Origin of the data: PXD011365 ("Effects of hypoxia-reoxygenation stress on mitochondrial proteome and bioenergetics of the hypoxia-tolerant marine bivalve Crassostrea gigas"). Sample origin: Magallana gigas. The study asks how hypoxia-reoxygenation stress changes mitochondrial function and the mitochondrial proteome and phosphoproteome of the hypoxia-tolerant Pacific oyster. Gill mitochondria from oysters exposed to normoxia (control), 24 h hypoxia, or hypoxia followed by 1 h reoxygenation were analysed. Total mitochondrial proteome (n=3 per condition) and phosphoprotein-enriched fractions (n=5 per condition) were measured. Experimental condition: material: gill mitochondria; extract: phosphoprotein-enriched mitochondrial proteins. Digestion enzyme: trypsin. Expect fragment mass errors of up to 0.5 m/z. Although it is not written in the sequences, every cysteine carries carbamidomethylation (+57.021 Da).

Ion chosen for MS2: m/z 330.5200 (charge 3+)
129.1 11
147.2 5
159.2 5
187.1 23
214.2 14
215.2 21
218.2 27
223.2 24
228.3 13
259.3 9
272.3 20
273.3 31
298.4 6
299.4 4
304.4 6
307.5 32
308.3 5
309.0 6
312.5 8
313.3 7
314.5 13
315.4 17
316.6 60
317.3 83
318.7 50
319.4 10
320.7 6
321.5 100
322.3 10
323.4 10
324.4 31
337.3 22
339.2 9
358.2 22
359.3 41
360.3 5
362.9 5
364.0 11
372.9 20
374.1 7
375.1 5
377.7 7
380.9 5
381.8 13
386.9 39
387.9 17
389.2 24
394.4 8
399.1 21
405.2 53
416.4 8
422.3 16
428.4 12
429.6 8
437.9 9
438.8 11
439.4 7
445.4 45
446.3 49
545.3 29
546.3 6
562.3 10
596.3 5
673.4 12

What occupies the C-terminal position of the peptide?
K, lysine.

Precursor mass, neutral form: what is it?
988.538 Da. Working: subtract the proton mass 1.00728 from the m/z, then multiply by 3.

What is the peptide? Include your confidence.
KVMGEQVAK, very strong

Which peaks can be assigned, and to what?
147.2 y1, 218.2 y2, 317.3 y3, 159.2 y3(2+), 445.4 y4, 223.2 y4(2+), 316.6 y6(2+), 381.8 y7(2+), 228.3 b2, 359.3 b3, 416.4 b4, 545.3 b5, 273.3 b5(2+), 673.4 b6, 337.3 b6(2+), 386.9 b7(2+), 129.1 y1-H2O, 422.3 b8(2+) or y8-H2O(2+), 360.3 b3 M+1, 546.3 b5 M+1

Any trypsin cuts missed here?
1 found, after K1.

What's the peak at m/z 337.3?
The ion at m/z 337.3 is b6(2+), corresponding to the first 6 residues (KVMGEQ), charge 2+.

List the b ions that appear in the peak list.
b2, b3, b4, b5, b6 and b7.

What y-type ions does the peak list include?
y1, y2, y3, y4, y6 and y7.